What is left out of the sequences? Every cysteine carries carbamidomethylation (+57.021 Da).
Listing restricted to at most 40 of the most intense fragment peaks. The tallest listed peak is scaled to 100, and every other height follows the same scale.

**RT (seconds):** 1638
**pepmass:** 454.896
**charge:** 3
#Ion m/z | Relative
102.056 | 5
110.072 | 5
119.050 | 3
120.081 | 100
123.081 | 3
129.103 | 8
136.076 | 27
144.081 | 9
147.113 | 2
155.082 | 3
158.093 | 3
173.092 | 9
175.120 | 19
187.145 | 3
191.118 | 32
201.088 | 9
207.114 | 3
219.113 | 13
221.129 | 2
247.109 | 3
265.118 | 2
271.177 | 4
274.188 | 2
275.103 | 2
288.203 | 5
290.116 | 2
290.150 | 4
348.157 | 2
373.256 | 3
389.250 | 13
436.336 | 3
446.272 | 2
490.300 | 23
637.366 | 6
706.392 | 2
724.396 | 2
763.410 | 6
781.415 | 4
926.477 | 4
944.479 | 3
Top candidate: AFAEYGSFTTLR
Estimated confidence: very strong, 99%
Other candidates: none
Mods: none | Chemical formula: C63H91N15O19 | Calculated monoisotopic mass: 1361.6616 Da | Cleavages seen: 10 of 11 | Protein: Putative Vitamin B12 transporter BtuB (NITMOv2_1830, A0A0K2GBC1)
Explained peaks: 102.056 -> E immonium, 120.081 -> F immonium, 136.076 -> Y immonium, 158.093 -> y1-NH3, 173.092 -> AE-CO internal, 175.120 -> y1, 191.118 -> a2, 201.088 -> AE internal, 219.113 -> b2, 271.177 -> y2-NH3, 288.203 -> y2, 290.150 -> b3, 348.157 -> FAE internal, 389.250 -> y3, 490.300 -> y4, 637.366 -> y5, 706.392 -> y6-H2O, 724.396 -> y6, 763.410 -> y7-H2O, 781.415 -> y7, 926.477 -> y8-H2O, 944.479 -> y8

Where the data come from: Species: Nitrospira moscoviensis. Sample conditions: strain: M-1; genome: NZ_CP011801.1; material: cells; medium: NOB mineral salts medium with nitrite; setting: membrane bioreactor, steady state; extract: membrane protein fraction (DDM solubilised). Protein cleavage by trypsin. Analysis was carried out on Q Exactive.